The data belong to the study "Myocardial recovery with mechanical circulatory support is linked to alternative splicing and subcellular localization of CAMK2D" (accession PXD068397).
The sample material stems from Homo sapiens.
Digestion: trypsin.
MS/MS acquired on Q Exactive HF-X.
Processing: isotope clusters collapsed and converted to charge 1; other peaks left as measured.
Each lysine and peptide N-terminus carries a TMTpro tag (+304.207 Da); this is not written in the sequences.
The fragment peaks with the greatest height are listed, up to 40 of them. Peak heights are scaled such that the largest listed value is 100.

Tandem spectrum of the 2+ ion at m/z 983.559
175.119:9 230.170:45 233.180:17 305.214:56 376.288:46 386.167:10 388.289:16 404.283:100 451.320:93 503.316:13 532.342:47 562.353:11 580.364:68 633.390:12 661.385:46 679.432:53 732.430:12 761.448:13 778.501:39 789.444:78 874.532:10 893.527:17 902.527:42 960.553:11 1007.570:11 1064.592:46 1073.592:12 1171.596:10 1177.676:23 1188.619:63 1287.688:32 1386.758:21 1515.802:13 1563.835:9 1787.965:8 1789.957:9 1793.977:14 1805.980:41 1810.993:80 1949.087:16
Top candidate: VQEQLGNDVVEK (0.99)
Formula: C73[13C]14H146N18[15N]4O28
Intensity explained: 76%
Cleavages seen: 11 of 11
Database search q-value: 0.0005
Protein: Phosphomannomutase 2 (PMM2, O15305)
Location: 52-63
Protein's organism: Homo sapiens
Precursor neutral mass: 1965.103 Da
Residues the ladder does not order: none
Fragment annotation: 305.214 [tag ion] | 376.288 [a1] | 386.167 [int. QEQ] | 404.283 [b1] | 451.320 [y1] | 532.342 [b2] | 562.353 [y2-H2O] | 580.364 [y2] | 633.390 [a3] | 661.385 [b3] | 679.432 [y3] | 761.448 [a4] | 778.501 [y4] | 789.444 [b4] | 874.532 [a5] | 893.527 [y5] | 902.527 [b5] | 1007.570 [y6] | 1064.592 [y7] | 1073.592 [b7] | 1171.596 [b8-NH3] | 1177.676 [y8] | 1188.619 [b8] | 1287.688 [b9] | 1386.758 [b10] | 1515.802 [b11]